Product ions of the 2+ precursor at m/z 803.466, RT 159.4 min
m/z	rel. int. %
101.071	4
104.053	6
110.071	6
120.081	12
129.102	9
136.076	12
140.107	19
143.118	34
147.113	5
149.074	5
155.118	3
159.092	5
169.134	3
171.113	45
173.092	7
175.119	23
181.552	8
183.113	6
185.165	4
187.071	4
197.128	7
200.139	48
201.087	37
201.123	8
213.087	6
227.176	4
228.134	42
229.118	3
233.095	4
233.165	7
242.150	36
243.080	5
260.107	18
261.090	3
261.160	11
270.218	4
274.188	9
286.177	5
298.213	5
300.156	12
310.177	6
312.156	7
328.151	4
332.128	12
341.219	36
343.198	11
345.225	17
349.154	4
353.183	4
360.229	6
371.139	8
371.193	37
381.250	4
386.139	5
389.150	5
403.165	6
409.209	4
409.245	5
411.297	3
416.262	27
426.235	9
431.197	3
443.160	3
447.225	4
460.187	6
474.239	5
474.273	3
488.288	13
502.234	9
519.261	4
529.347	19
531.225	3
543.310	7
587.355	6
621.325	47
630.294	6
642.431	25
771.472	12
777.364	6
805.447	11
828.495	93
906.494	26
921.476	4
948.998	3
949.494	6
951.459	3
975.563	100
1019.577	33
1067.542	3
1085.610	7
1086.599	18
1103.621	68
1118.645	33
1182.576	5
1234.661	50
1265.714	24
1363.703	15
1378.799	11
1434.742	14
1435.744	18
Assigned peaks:
- y(1) +K, 147.11
- y(2) +Y, 310.18
- y(3) +V, 409.25
- y(5) +PD, 621.33
- y(6) +K(+56.03), 805.45
- y(7) +T, 906.49
- y(8) +I, 1019.58
- y(9) +V, 1118.65
- y(10) +F, 1265.71
- y(11) +L, 1378.80
- b(2) +NI, 228.13
- b(3) +L, 341.22
- b(4) +F, 488.29
- b(5) +V, 587.36
- y(1)-18, 129.10
- a(2), 200.14
- int PDV, 312.16
- int LFV, 360.23
- F immonium, 120.08
- Y immonium, 136.08
Best hit: NILFVITK(+56.03)PDVYK
Match probability: 90%
Could also be: none in contention
Modifications: propionylation on K8 | Formula: C78H124N16O20 | Calculated mass: 1604.9178 Da | Share of listed intensity explained: 27% | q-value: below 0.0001 | Measured neutral mass: 1604.917 Da

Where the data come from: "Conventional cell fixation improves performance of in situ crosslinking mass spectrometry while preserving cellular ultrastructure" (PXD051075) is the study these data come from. The study's record names Escherichia coli and Homo sapiens. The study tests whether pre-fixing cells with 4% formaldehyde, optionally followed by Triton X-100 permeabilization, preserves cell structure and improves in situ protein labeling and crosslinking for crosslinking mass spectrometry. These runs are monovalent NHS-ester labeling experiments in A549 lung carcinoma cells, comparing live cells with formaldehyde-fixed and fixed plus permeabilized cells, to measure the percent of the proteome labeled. Recorded for this sample: strain: A549; material: cells; treatment: no fixation; dose: 1 mM labeling reagent; time: 30 min labeling; medium: Ham's F-12K with 10% FBS. Enzyme used for proteolysis: trypsin. Fragment spectra were generated by HCD and measured on Orbitrap Eclipse.